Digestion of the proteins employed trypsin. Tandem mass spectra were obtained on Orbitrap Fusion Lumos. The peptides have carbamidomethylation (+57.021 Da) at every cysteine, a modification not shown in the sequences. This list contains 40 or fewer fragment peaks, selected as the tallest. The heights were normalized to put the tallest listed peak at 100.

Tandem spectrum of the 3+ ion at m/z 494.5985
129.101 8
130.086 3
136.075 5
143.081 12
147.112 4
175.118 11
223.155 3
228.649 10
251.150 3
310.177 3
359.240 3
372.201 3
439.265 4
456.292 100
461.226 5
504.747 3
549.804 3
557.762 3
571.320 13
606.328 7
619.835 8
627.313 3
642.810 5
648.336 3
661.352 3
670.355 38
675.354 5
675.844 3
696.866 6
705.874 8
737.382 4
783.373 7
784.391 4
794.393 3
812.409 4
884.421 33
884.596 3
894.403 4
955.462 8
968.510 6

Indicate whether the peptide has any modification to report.
None.

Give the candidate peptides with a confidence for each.
AATNRPNSVDPALR
Estimated confidence: 0.99

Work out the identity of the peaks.
y1 175.118
y3 359.240
y4 456.292
y4^2+ 228.649
y5 571.320
y9 968.510
y11^2+ 619.835
y12^2+ 670.355
y13^2+ 705.874
b2 143.081
b8 812.409
y4-NH3 439.265
y12-H2O^2+ 661.352
y13-H2O^2+ 696.866
b8-H2O 794.393
b10-H2O^2+ 504.747
TNR internal 372.201

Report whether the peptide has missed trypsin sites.
No, none.

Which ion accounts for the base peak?
m/z 456.292 is y4: the last 4 residues (PALR), charge 1+.